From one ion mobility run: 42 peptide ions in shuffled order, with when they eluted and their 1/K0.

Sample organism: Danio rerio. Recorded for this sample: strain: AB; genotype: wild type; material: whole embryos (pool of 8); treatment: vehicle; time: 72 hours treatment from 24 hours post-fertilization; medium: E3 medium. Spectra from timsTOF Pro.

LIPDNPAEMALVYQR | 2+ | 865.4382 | 62.0 min | 1.096
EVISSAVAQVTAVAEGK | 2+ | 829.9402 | 61.4 min | 1.050
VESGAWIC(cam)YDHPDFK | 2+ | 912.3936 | 62.6 min | 1.098
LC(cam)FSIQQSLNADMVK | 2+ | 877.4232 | 61.9 min | 1.076
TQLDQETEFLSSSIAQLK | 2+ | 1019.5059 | 63.7 min | 1.170
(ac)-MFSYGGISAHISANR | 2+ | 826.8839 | 62.2 min | 1.125
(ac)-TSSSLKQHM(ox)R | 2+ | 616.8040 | 38.5 min | 0.862
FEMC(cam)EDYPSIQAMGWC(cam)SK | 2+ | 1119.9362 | 61.2 min | 1.185
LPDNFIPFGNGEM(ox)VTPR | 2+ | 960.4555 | 62.8 min | 1.103
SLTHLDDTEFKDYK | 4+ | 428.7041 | 63.9 min | 0.766
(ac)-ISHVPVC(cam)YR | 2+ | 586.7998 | 21.1 min | 0.860
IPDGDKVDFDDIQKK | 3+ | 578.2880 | 62.0 min | 0.818
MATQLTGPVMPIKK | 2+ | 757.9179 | 61.9 min | 1.016
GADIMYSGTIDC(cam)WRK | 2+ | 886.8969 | 61.9 min | 1.104
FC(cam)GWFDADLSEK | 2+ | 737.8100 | 62.2 min | 0.976
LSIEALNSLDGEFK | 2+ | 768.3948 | 64.0 min | 1.009
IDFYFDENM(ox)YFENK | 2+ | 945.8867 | 61.9 min | 1.095
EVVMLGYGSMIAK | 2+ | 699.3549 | 61.9 min | 0.973
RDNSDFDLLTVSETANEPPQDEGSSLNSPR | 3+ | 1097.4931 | 61.6 min | 1.029
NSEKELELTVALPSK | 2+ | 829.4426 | 62.1 min | 1.047
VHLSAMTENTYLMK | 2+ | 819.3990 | 63.9 min | 1.060
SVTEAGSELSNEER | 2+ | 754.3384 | 40.3 min | 0.941
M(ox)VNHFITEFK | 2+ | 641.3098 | 62.9 min | 0.926
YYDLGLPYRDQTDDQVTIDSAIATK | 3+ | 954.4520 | 64.2 min | 1.017
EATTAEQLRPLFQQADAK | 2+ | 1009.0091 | 61.7 min | 1.171
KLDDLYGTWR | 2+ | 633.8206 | 63.0 min | 0.916
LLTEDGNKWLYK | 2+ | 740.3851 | 63.0 min | 1.019
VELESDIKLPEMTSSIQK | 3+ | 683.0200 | 63.8 min | 0.854
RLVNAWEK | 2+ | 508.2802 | 61.9 min | 0.854
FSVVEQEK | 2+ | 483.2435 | 27.1 min | 0.805
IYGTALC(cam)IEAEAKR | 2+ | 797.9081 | 61.5 min | 1.112
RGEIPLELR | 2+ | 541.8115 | 63.0 min | 0.858
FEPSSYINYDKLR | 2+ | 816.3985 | 61.7 min | 1.077
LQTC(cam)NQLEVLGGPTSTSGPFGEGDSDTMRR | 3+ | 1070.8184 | 62.0 min | 1.017
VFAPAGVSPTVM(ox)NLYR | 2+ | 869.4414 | 62.4 min | 1.062
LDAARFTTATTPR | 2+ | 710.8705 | 63.1 min | 1.019
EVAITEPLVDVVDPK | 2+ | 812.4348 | 62.9 min | 1.036
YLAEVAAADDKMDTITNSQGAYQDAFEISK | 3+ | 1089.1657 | 63.5 min | 1.057
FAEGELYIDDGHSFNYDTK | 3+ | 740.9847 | 61.5 min | 0.918
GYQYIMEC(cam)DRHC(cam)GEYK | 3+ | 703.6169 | 63.2 min | 0.886
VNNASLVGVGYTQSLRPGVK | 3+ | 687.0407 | 61.7 min | 0.978
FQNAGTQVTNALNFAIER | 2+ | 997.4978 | 62.1 min | 1.136